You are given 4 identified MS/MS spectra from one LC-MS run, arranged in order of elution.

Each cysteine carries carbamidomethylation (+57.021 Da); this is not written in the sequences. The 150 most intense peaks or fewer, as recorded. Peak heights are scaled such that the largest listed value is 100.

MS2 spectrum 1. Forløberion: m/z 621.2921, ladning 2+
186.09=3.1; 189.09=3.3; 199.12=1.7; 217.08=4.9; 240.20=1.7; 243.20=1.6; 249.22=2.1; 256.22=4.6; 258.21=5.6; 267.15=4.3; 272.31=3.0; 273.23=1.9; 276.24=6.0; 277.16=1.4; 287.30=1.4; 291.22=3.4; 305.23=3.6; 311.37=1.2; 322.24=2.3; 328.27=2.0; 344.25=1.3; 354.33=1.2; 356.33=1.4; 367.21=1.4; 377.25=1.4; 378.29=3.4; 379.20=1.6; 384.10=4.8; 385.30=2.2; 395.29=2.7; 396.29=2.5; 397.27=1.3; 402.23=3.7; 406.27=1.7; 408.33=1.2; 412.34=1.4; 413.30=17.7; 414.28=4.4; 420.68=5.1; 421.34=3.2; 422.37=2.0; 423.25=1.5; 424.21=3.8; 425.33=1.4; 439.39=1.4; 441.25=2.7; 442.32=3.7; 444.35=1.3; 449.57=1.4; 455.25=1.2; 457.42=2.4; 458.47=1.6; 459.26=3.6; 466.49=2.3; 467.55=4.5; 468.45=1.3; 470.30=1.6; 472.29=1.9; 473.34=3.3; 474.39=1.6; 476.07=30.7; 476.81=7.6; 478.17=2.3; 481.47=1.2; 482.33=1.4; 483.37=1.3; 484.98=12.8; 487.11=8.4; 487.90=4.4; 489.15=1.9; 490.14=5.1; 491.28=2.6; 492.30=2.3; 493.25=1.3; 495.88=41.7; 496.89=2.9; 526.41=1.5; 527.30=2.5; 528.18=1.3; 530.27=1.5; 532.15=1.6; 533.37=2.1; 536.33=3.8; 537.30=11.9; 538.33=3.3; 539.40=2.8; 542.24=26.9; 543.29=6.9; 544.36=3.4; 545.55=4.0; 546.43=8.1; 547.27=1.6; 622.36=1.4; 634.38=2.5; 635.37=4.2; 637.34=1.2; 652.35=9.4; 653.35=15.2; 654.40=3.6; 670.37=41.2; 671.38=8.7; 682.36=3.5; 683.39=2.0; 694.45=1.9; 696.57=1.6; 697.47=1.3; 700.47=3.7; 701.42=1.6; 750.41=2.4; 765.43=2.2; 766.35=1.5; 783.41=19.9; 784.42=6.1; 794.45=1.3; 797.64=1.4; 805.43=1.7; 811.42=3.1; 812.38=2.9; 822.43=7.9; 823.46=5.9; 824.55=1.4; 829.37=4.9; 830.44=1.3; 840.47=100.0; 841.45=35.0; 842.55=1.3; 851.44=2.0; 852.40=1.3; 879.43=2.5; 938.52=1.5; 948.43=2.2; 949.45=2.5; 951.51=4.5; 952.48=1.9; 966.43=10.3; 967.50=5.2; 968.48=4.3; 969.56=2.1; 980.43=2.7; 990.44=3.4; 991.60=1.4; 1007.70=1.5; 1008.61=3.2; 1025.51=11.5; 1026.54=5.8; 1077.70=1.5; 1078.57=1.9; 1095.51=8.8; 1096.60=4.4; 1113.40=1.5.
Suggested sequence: DTGQGLQEHEK, 99%
Ion assignments:
y2: 276.24
y3: 413.30
y4: 542.24
y5: 670.37
y6: 783.41
y7: 840.47
y8++: 484.98
y9: 1025.51
b2: 217.08
b4: 402.23
b5: 459.26
b7: 700.47
b8: 829.37
b9: 966.43
b10: 1095.51
y2-H2O: 258.21
y3-H2O: 395.29
y5-H2O: 652.35
y5-NH3: 653.35
y6-H2O: 765.43
y7-H2O: 822.43
y8-NH3: 951.51
y8-H2O++: 476.07
b3-H2O: 256.22
b4-H2O: 384.10
b5-H2O: 441.25
b7-H2O: 682.36
b8-H2O: 811.42
b9-H2O: 948.43
b9-NH3: 949.45
a2: 189.09
y3 isotope: 414.28
y4 isotope: 543.29
y5-NH3 isotope: 654.40
y5 isotope: 671.38
b7 isotope: 701.42
y6 isotope: 784.42
b8 isotope: 830.44
y7 isotope: 841.45
y8-NH3 isotope: 952.48
b9 isotope: 967.50
y9 isotope: 1026.54
b10 isotope: 1096.60

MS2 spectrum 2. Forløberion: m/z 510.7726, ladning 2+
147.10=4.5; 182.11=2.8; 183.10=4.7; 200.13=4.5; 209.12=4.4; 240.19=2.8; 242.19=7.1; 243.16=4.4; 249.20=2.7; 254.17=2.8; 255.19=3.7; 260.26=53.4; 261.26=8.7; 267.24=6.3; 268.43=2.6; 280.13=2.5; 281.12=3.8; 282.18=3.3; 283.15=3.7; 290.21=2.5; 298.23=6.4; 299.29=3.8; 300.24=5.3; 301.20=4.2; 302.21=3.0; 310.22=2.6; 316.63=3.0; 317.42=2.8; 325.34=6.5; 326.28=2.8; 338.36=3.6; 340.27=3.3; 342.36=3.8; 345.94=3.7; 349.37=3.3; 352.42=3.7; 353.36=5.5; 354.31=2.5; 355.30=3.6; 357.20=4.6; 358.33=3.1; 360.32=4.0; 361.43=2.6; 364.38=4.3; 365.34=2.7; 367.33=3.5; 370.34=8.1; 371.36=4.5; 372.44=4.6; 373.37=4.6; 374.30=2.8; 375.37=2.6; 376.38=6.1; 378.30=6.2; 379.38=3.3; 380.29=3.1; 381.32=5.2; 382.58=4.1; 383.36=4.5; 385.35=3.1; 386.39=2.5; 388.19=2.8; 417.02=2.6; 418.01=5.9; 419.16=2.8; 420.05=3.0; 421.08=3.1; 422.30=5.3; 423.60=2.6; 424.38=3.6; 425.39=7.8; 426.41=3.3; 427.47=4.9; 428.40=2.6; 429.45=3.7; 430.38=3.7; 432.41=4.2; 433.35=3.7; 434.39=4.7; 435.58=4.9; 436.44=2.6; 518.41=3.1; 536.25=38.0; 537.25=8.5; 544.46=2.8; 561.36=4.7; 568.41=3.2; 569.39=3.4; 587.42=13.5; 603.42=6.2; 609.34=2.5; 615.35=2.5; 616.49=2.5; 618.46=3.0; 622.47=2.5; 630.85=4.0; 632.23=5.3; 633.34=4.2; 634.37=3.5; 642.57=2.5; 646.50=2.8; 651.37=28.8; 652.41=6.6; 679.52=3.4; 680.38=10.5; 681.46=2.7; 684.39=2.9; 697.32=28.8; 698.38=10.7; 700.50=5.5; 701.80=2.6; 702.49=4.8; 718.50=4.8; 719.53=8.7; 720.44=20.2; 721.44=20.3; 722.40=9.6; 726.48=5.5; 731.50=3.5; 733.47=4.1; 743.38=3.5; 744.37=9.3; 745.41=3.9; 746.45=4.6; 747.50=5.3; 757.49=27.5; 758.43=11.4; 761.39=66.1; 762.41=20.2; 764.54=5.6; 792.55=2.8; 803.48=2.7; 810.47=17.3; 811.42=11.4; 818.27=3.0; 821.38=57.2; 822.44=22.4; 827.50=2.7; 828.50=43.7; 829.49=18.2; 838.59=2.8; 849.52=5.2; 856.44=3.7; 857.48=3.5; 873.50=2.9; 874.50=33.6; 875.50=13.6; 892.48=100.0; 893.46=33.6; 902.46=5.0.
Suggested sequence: KAGIDM[Oxidation]ELK, 99%
Ion assignments:
y1: 147.10
y2: 260.26
y4: 536.25
y5: 651.37
y7: 821.38
y8: 892.48
b2: 200.13
b4: 370.34
b7: 761.39
b8: 874.50
y6-H2O: 746.45
b2-NH3: 183.10
b3-NH3: 240.19
b6-NH3: 615.35
b7-H2O: 743.38
b7-NH3: 744.37
b8-H2O: 856.44
y4 isotope: 537.25
y5 isotope: 652.41
b7-NH3 isotope: 745.41
b7 isotope: 762.41
y7 isotope: 822.44
y8 isotope: 893.46

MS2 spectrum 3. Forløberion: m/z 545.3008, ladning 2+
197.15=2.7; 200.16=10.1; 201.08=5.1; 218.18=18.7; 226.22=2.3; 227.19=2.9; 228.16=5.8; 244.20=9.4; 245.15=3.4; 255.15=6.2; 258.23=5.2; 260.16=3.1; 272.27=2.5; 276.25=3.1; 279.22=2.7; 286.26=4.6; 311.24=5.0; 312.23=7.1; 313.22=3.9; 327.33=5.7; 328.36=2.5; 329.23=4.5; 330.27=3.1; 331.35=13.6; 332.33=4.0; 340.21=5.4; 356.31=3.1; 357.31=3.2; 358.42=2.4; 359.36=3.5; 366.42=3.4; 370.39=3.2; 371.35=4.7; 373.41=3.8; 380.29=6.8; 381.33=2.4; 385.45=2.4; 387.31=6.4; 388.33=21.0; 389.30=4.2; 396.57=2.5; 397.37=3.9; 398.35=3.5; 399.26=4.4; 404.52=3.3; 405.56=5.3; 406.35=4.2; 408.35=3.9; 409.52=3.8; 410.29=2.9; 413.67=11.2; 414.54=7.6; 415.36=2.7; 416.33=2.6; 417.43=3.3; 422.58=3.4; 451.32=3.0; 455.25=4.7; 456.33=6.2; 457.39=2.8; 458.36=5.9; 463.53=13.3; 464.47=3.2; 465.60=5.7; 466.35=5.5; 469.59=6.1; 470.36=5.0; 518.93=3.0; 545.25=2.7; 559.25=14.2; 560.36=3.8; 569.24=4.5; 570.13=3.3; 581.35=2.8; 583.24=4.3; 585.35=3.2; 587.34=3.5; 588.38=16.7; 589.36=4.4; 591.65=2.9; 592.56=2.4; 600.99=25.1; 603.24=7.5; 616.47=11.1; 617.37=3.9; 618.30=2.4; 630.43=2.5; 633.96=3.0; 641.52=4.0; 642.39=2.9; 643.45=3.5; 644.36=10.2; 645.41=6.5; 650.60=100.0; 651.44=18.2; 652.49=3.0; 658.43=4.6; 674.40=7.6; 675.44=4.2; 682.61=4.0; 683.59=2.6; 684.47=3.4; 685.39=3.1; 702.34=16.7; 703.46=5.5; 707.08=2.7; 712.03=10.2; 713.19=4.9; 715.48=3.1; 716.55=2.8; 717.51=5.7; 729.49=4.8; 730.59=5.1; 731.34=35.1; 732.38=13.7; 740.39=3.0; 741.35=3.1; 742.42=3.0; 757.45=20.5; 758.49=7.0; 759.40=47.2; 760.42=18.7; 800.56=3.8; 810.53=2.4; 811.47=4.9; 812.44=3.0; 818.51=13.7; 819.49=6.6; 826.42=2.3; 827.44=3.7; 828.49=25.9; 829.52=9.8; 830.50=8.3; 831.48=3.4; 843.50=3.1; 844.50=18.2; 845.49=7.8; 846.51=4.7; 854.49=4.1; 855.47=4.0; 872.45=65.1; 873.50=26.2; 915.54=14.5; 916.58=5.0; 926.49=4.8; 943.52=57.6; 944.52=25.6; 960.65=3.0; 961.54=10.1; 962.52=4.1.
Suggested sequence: DRTETVGLAK, 99%
Ion assignments:
y2: 218.18
y3: 331.35
y4: 388.33
y6: 588.38
y8: 818.51
b6: 702.34
b7: 759.40
b8: 872.45
b9: 943.52
y2-H2O: 200.16
b2-NH3: 255.15
b7-H2O: 741.35
b8-H2O: 854.49
b9-NH3: 926.49
a2: 244.20
a8: 844.50
a9: 915.54
y4 isotope: 389.30
y6 isotope: 589.36
b6 isotope: 703.46
b7 isotope: 760.42
y8 isotope: 819.49
b8 isotope: 873.50
b9 isotope: 944.52

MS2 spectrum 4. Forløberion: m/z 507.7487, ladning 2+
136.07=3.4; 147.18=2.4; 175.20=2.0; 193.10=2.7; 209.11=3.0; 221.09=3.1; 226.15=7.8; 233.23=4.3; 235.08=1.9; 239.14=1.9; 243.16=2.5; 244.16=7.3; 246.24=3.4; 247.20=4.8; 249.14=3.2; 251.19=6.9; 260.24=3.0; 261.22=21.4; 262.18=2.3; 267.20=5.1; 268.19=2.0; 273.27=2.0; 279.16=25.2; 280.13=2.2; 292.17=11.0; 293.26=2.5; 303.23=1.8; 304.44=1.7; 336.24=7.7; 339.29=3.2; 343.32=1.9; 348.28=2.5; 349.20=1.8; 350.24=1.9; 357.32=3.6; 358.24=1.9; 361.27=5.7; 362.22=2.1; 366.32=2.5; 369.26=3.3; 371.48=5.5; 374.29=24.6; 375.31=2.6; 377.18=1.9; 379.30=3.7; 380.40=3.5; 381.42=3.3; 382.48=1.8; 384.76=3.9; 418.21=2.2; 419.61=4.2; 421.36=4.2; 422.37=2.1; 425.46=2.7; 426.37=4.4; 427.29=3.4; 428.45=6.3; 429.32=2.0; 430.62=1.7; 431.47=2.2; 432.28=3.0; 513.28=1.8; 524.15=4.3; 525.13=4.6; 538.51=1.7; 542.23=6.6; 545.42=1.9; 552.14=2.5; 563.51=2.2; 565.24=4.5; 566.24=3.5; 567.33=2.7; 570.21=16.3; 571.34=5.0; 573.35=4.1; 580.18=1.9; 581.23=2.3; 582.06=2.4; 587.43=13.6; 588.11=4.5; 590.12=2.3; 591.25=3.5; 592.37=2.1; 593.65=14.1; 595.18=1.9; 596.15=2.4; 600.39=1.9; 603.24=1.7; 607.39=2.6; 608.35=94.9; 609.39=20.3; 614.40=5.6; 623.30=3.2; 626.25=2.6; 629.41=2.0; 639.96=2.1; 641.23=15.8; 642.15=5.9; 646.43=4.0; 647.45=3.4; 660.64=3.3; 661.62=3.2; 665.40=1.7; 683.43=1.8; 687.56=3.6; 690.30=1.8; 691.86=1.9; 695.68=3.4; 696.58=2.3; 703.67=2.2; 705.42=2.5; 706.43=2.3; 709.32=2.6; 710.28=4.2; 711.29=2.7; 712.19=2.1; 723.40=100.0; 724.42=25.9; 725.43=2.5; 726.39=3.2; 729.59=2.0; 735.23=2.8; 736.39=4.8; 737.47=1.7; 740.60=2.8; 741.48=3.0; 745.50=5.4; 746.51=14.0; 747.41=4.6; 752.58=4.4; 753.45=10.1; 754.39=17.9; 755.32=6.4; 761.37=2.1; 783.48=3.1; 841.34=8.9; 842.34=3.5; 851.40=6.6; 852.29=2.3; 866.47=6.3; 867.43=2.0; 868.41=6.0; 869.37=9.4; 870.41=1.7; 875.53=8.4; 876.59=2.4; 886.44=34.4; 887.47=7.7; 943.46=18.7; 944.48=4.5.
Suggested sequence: AGYDYALNK, 99%
Ion assignments:
y1: 147.18
y2: 261.22
y3: 374.29
y5: 608.35
y6: 723.40
y7: 886.44
y8: 943.46
b3: 292.17
b5: 570.21
b6: 641.23
b7: 754.39
y2-NH3: 244.16
y6-H2O: 705.42
y7-NH3: 869.37
b6-H2O: 623.30
b7-H2O: 736.39
b8-NH3: 851.40
immonium Y: 136.07
y3 isotope: 375.31
b5 isotope: 571.34
y5 isotope: 609.39
b6 isotope: 642.15
y6 isotope: 724.42
b7-H2O isotope: 737.47
b7 isotope: 755.32
b8-NH3 isotope: 852.29
y7-NH3 isotope: 870.41
y7 isotope: 887.47
y8 isotope: 944.48

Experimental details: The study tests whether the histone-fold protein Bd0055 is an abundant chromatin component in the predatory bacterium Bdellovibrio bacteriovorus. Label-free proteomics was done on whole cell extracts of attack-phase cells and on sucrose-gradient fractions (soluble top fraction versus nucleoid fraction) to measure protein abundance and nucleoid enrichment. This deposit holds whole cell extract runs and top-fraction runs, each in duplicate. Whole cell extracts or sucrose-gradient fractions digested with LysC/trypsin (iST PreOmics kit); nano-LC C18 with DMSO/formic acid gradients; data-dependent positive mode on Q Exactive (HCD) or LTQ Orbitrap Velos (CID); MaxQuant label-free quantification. Recorded for this sample: organism: Bdellovibrio bacteriovorus; material: cells; extract: sucrose gradient top fraction (soluble cytosolic proteins); method: LTQ Orbitrap Velos, CID, 120 min stepped gradient. Protein cleavage by trypsin. The spectra were recorded with CID fragmentation. Fragments were measured at unit resolution, so match them within 0.5 m/z.